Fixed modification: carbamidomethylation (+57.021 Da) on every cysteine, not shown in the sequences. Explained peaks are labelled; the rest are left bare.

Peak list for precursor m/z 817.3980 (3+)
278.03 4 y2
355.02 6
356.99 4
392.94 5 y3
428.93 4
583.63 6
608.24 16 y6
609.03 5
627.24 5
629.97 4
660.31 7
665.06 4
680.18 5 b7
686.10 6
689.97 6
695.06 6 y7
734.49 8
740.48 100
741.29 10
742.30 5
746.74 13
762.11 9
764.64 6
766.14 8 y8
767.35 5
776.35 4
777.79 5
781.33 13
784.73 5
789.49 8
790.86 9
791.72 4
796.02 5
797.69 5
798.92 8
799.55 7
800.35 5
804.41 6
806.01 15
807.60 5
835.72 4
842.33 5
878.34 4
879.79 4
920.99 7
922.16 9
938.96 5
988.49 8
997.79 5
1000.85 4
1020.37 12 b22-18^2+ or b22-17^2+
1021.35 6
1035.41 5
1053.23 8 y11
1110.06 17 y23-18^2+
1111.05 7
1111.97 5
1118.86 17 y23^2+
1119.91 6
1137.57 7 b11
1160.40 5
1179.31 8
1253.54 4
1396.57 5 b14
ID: VIPAADLSEQISTAGTEASGTGN(deam)MK isolated at M+1 (confidence 75%)

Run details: Proteins were digested with trypsin. The experiment used CID for fragmentation. The fragment scans are low resolution (about ±0.5 m/z).